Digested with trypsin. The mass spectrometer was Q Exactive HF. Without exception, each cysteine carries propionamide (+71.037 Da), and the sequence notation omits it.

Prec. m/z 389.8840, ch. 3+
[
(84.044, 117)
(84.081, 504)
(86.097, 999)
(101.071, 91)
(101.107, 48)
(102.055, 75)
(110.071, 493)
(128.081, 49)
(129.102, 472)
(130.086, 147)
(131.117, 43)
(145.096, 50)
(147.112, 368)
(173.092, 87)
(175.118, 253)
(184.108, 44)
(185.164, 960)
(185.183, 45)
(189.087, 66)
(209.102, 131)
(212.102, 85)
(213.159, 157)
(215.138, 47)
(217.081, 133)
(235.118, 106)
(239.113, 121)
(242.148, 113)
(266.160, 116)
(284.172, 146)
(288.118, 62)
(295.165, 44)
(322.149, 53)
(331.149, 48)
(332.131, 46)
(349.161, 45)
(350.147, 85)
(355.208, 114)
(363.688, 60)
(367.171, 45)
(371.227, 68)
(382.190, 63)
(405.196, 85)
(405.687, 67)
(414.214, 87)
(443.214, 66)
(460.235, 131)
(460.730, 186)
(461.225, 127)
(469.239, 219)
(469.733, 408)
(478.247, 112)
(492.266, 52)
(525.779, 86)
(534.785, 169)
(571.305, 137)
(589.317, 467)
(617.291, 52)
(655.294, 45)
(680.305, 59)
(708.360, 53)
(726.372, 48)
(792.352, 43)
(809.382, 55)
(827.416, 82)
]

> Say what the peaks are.
- 147.11: y1+ +K
- 284.17: y2+ +H
- 355.21: y3+ +A
- 492.27: y4+ +H
- 589.32: y5+ +P
- 295.17: y5++
- 726.37: y6+ +H
- 363.69: y6++
- 827.42: y7+ +T
- 414.21: y7++
- 478.25: y8++ +Q
- 534.79: y9++ +I
- 213.16: b2+ +VI
- 129.10: y1-H2O+
- 130.09: y1-NH3+
- 266.16: y2-H2O+
- 469.24: y8-H2O++
- 469.73: y8-NH3++
- 525.78: y9-H2O++
- 185.16: a2+
- 209.10: int(HA)
- 235.12: int(HP)
- 239.11: int(TH)
- 242.15: int(IQ)
- 349.16: int(QTH-H2O)
- 367.17: int(QTH)
- 443.21: int(HPHA)
- 84.04: imm. Q-NH3
- 84.08: imm. K-NH3
- 86.10: imm. L/I
- 101.07: imm. Q
- 101.11: imm. K
- 110.07: imm. H

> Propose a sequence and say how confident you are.
VIQTHPHAHK
P(correct): 99%

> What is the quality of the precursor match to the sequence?
Compared with the calculated m/z (389.8842), the error amounts to -0.6 ppm.

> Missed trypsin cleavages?
No, none.

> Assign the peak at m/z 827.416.
At m/z 827.416 the ion is y7+, which denotes the last 7 residues (THPHAHK), charge 1+.